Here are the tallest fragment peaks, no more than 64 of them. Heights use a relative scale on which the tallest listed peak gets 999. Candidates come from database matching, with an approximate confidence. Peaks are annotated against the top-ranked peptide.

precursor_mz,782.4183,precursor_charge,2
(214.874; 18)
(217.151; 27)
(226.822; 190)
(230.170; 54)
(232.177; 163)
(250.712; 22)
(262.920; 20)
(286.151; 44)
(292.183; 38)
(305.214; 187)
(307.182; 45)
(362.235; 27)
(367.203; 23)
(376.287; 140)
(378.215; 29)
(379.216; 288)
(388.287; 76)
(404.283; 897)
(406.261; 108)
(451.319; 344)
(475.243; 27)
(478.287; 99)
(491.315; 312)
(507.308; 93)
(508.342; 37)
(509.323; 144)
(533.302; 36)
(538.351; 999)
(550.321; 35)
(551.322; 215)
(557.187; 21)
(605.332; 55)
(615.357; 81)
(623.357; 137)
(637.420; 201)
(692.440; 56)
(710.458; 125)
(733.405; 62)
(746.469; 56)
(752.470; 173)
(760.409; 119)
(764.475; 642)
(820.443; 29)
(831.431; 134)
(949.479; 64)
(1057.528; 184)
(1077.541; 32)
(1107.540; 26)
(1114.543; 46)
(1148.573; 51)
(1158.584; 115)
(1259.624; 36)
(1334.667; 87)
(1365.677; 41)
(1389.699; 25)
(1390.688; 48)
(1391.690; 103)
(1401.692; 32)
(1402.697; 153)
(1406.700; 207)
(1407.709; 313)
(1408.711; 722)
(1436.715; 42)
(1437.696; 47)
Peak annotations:
286.151 y2-NH3
305.214 whole tag
406.261 b1
507.308 b2
615.357 y5
733.405 b4
820.443 b5
831.431 y7
949.479 b6
1057.528 y9
1077.541 b7
1148.573 b8
1158.584 y10
First choice: [TMTpro]-TTPESEQALQR
Match confidence: 0.90
Chemical formula: C59[13C]7H111N17[15N]2O24; Explained intensity: 13%; Cleavages seen: 7 of 10; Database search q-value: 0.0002; Neutral mass: 1562.822 Da

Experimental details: Proteins were cut into peptides with trypsin. The spectra were recorded on Orbitrap Fusion Lumos.